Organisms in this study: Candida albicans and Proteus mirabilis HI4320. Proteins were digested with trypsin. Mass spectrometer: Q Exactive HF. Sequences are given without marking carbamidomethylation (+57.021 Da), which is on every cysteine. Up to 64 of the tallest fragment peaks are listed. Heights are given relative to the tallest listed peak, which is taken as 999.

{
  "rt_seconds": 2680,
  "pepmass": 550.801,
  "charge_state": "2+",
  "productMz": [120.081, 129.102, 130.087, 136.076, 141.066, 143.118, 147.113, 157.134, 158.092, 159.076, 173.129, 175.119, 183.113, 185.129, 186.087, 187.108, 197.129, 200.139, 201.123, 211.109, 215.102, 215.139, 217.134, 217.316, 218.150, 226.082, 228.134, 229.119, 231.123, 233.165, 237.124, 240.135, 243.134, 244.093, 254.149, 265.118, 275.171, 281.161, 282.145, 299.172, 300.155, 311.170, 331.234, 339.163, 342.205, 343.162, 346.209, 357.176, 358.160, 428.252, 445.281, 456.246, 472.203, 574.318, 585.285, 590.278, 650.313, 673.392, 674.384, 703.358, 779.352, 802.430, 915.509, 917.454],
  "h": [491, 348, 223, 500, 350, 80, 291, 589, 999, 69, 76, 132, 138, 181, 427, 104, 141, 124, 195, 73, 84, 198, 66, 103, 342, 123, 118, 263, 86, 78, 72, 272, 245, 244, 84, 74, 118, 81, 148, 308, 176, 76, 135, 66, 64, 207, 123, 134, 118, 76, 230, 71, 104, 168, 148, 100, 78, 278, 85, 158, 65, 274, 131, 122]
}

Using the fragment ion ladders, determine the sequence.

Taking the precursor at m/z 550.801 with its charge of 2+, we get a neutral mass of 1099.587 Da.

y fragments, read from the C-terminus, starting with one water and one proton (19.018):
y1 147.113: +128.095 = K
y2 218.150: +71.037 = A
y3 331.234: +113.084 = L/I
y4 445.281: +114.047 = N
y5 574.318: +129.037 = E
y6 673.392: +99.074 = V
y7 802.430: +129.038 = E
y8 915.509: +113.079 = L/I
How far from the last y ion to MH+? 185.09 = tentatively A + N, or G + Q, order unknown

b-ion ladder, read starting at the N-terminus, from a single proton (1.007):
b2 186.087: +185.080 = tentatively A + N, or G + Q, order unknown
b3 299.172: +113.085 = L/I

Together the steps give [185.080 Da]LEVENLAK, with each open stretch written as its mass. L stands for leucine or isoleucine, which have the same mass.

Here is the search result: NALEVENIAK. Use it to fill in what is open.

The gap of 185.080 is NA, calculated 185.080.
Its calculated mass is 1099.587 Da, and the precursor gives 1099.587.

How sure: almost certain, 99%
Fragment ions:
129.102 y1-H2O
130.087 y1-NH3
147.113 y1
158.092 a2
186.087 b2
200.139 y2-H2O
201.123 y2-NH3
218.150 y2
281.161 b3-H2O
282.145 b3-NH3
299.172 b3
331.234 y3
339.163 int ENI-H2O
342.205 int LEV
343.162 int VEN
357.176 int ENI
358.160 int EVE
428.252 y4-NH3
445.281 y4
456.246 int VENI
472.203 int EVEN
574.318 y5
673.392 y6
802.430 y7
915.509 y8